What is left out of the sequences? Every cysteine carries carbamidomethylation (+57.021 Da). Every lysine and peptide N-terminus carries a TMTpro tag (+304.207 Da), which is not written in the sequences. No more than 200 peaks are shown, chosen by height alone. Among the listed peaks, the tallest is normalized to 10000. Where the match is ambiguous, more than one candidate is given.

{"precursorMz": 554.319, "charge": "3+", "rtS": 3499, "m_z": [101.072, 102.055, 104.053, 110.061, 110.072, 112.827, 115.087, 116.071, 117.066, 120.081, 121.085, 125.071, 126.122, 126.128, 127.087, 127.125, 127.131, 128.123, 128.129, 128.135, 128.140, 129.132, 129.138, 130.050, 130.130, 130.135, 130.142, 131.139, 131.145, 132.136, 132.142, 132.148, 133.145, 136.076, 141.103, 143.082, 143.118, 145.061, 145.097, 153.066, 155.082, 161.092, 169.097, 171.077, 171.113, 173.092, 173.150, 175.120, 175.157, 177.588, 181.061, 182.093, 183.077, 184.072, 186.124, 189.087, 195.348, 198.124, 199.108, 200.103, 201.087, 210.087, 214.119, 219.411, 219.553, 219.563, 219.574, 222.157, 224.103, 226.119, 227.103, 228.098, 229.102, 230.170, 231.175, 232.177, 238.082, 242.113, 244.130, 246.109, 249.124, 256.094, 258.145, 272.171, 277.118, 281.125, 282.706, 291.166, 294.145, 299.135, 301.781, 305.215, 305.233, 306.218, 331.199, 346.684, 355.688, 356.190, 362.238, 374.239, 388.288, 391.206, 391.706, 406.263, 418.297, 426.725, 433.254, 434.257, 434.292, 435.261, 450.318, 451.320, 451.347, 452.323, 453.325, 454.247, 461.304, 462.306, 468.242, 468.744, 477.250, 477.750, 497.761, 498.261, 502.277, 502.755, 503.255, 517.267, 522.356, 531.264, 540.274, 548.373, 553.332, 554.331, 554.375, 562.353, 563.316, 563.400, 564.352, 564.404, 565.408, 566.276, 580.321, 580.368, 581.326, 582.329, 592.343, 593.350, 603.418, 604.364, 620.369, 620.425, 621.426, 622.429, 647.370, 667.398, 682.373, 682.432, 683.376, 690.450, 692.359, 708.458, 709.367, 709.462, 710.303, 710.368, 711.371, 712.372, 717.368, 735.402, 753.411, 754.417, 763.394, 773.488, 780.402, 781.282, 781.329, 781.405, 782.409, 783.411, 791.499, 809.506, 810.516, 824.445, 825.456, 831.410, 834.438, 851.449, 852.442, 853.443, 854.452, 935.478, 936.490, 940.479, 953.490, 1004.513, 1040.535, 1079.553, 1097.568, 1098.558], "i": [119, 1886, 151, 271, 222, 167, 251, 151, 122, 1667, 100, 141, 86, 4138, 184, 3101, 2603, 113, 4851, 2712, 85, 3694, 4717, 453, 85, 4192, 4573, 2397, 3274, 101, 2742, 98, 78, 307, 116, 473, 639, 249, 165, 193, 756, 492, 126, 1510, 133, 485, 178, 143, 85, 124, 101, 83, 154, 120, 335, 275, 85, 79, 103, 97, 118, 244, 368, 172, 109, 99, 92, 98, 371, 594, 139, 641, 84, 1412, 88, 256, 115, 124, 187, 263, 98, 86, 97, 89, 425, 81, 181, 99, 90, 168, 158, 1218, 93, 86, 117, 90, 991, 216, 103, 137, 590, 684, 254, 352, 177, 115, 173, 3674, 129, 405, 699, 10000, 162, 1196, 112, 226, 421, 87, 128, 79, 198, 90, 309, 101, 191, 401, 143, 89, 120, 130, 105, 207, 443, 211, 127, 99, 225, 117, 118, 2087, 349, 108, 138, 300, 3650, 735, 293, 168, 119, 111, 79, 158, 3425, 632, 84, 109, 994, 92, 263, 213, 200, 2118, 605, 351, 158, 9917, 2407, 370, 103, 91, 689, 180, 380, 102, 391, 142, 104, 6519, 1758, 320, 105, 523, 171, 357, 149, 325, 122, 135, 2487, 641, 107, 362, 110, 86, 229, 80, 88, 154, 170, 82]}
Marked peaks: 451.320 is y1, 564.404 is y2, 282.706 is y2 2+, 621.426 is y3, 708.458 is y4, 809.506 is y5, 434.257 is b1, 581.326 is b2, 710.368 is b3, 781.405 is b4, 852.442 is b5, 953.490 is b6, 434.292 is y1-NH3, 603.418 is y3-H2O, 690.450 is y4-H2O, 791.499 is y5-H2O, 563.316 is b2-H2O, 692.359 is b3-H2O, 763.394 is b4-H2O, 834.438 is b5-H2O, 935.478 is b6-H2O, 406.263 is a1, 682.373 is a3, 753.411 is a4, 824.445 is a5, 115.087 is int(AA-CO), 117.066 is int(SG-CO), 143.082 is int(AA), 143.118 is int(GL-CO), 145.061 is int(SG), 145.097 is int(AT-CO), 155.082 is int(AT-H2O), 161.092 is int(TS-CO), 171.077 is int(TS-H2O), 171.113 is int(GL), 173.092 is int(AT), 183.077 is int(EA-H2O), 189.087 is int(TS), 201.087 is int(EA), 226.119 is int(AAT-H2O), 228.098 is int(TSG-H2O), 244.130 is int(AAT), 246.109 is int(TSG), 249.124 is int(FE-CO), 258.145 is int(SGL), 277.118 is int(FE), 102.055 is immonium E, 120.081 is immonium F, 305.215 is cleaved tag, 126.122 is tag reporter, 126.128 is tag reporter, 127.125 is tag reporter, 127.131 is tag reporter, 128.123 is tag reporter, 128.129 is tag reporter, 128.135 is tag reporter, 128.140 is tag reporter, 129.132 is tag reporter, 129.138 is tag reporter, 130.130 is tag reporter, 130.135 is tag reporter, 130.142 is tag reporter, 131.139 is tag reporter, 131.145 is tag reporter, 132.136 is tag reporter, 132.142 is tag reporter, 132.148 is tag reporter, 133.145 is tag reporter, 121.085 is immonium F 13C, 229.102 is int(TSG-H2O) 13C, 306.218 is cleaved tag 13C, 435.261 is b1 13C, 452.323 is y1 13C, 453.325 is y1 13C2, 565.408 is y2 13C, 582.329 is b2 13C, 622.429 is y3 13C, 683.376 is a3 13C, 709.462 is y4 13C, 711.371 is b3 13C, 712.372 is b3 13C2, 754.417 is a4 13C, 782.409 is b4 13C, 783.411 is b4 13C2, 810.516 is y5 13C, 853.443 is b5 13C, 854.452 is b5 13C2, 936.490 is b6-H2O 13C
Peptide call: EFEAATSGLK, probability 99%
Chemical formula: C62[13C]14H123N13[15N]4O23; Monoisotopic mass: 1659.9329 Da; Explained intensity: 84%; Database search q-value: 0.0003; Order not shown by the fragments: none

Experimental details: Species of origin: Arabidopsis thaliana. The sample: material: seedlings; medium: MS solid medium. Proteins were subjected to digestion with trypsin. Spectra were recorded on Q Exactive HF using HCD fragmentation.